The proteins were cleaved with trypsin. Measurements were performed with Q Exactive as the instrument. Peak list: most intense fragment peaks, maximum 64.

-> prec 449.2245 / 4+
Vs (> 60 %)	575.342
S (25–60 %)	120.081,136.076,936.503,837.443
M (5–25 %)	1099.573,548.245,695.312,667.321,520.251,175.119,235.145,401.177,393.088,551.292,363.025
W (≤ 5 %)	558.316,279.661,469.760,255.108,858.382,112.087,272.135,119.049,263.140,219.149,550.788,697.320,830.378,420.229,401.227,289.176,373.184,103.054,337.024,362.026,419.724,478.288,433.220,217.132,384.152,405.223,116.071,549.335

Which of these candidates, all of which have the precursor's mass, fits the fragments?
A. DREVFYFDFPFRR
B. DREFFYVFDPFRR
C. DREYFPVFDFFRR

DREFFYVFDPFRR, listed as B. Matched b and y ions: 6 for A, 11 for B and 4 for C.

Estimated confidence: high, 99%
Peak assignments: y_1 = 175.119, y_3 = 478.288, y_4 = 575.342, y_6 = 837.443, y_7 = 936.503, y_8 = 1099.573, b_2 = 272.135, b_3 = 401.177, b_4 = 548.245, b_5 = 695.312, b_6 = 858.382, y_4-NH3 = 558.316, y_4-NH3++ = 279.661, b_2-NH3 = 255.108, b_3-NH3 = 384.152, a_3 = 373.184, a_4 = 520.251, a_5 = 667.321, a_6 = 830.378, int YV-CO = 235.145, int YV = 263.140, int PFR = 401.227, int REF = 433.220, immonium R-NH3 = 112.087, immonium F = 120.081, immonium Y = 136.076